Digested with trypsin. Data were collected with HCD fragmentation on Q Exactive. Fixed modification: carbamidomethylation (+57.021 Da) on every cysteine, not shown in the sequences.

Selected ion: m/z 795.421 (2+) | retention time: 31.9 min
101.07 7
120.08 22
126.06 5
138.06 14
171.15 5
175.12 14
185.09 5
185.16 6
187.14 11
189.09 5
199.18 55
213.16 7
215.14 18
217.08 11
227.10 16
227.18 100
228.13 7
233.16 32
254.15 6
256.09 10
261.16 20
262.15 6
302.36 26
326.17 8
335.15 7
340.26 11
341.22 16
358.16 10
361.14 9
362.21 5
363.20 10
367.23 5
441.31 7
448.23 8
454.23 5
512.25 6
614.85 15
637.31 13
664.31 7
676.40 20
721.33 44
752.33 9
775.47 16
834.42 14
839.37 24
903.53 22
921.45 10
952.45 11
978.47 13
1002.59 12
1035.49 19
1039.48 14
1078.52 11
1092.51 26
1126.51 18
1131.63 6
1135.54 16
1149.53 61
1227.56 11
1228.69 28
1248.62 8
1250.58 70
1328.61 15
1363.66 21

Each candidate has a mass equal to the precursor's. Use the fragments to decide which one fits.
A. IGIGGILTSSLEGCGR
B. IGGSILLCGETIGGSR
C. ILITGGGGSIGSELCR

C

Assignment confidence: 0.99
Annotated peaks: [(175.12, "y1"), (335.15, "y2"), (448.23, "y3"), (664.31, "y5"), (721.33, "y6"), (834.42, "y7"), (921.45, "y8"), (978.47, "y9"), (1035.49, "y10"), (1092.51, "y11"), (1149.53, "y12"), (1250.58, "y13"), (1363.66, "y14"), (227.18, "b2"), (340.26, "b3"), (441.31, "b4"), (199.18, "a2"), (187.14, "internal IT-CO"), (189.09, "internal SE-CO"), (215.14, "internal IT"), (217.08, "internal SE")]